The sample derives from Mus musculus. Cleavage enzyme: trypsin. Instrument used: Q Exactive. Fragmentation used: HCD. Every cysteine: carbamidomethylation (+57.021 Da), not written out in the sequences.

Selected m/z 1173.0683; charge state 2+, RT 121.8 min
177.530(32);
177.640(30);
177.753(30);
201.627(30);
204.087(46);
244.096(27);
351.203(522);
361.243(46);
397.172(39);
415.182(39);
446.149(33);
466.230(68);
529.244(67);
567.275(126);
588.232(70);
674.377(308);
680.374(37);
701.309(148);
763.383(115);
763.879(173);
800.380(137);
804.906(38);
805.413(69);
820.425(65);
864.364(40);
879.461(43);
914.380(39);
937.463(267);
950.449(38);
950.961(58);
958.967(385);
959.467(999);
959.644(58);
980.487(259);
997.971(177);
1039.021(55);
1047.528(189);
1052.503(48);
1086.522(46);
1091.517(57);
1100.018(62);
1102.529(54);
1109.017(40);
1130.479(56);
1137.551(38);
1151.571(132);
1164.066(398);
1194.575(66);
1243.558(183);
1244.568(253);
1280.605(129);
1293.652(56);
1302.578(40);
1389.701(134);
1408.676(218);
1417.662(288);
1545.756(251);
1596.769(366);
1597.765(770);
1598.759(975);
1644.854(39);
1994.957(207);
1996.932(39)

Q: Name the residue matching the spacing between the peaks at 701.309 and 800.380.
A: With a residue mass of 99.068, valine (V) matches the gap of 99.071.

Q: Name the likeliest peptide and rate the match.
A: AAQDSDLVKHEVDQELTDGFK
Match probability: 0.99
Other contenders: none in contention

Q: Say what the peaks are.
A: 351.203 [y3+], 466.230 [y4+], 567.275 [y5+], 937.463 [y8+], 1052.503 [y9+], 1151.571 [y10+], 1280.605 [y11+], 1417.662 [y12+], 1545.756 [y13+], 879.461 [y15++], 980.487 [y17++], 1137.551 [y20++], 588.232 [b6+], 701.309 [b7+], 800.380 [b8+], 1194.575 [b11+], 1293.652 [b12+], 1408.676 [b13+], 1994.957 [b18+], 997.971 [b18++], 1100.018 [b20++], 1047.528 [b10-H2O+], 1091.517 [b20-NH3++], 1164.066 [parent-H2O++], 244.096 [int QD]